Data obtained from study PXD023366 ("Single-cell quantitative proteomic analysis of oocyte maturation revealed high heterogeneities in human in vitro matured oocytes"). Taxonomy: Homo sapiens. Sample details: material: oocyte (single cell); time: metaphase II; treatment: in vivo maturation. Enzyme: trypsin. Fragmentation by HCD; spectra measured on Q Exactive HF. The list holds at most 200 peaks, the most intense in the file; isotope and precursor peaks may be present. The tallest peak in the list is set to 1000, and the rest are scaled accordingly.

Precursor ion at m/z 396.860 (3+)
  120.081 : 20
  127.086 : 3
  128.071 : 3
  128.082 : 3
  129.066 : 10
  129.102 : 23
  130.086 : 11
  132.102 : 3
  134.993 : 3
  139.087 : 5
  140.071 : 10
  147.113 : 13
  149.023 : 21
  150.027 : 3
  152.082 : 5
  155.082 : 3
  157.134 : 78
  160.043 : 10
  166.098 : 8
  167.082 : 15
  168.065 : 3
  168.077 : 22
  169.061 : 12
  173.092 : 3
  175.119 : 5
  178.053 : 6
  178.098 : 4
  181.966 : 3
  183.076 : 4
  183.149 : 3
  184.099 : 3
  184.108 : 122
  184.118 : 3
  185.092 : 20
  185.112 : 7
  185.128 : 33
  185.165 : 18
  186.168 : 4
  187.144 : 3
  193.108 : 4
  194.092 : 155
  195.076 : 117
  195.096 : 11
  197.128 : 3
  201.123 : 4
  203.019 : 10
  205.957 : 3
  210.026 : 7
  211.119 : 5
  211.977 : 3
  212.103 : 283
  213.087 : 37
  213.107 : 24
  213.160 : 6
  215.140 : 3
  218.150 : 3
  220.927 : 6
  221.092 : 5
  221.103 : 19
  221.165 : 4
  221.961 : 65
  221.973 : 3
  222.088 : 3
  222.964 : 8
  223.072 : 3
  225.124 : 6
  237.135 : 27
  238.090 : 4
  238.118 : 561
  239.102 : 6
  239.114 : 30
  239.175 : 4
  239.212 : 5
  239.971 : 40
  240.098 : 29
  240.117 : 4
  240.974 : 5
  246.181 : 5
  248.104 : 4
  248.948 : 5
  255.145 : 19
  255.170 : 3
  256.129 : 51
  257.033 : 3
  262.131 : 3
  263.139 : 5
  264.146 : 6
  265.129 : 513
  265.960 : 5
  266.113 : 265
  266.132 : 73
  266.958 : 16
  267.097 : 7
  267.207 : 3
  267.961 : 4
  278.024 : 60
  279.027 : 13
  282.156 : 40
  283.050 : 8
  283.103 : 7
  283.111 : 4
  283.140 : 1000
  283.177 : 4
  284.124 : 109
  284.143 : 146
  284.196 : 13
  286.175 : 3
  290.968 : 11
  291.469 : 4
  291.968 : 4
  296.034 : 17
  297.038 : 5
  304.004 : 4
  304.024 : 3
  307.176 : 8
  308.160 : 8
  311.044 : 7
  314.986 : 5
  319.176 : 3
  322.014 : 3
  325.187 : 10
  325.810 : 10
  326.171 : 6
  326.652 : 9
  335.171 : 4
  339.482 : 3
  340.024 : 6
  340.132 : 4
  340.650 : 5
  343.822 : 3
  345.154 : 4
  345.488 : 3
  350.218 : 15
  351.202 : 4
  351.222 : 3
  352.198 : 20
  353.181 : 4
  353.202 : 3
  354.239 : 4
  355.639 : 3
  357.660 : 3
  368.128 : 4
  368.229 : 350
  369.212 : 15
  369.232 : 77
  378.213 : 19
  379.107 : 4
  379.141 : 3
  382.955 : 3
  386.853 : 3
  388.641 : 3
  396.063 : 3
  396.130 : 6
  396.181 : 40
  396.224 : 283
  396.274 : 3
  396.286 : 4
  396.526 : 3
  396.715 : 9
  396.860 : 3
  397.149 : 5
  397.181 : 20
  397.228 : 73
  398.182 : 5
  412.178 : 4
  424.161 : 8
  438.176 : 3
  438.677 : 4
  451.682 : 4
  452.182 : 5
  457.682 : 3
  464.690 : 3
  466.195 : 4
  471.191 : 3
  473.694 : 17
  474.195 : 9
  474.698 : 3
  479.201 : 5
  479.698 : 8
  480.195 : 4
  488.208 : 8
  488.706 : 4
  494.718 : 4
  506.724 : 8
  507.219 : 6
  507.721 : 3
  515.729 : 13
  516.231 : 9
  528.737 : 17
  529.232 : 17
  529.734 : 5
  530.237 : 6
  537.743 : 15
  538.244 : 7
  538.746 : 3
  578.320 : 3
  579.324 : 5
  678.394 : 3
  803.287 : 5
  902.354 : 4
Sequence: no peptide assigned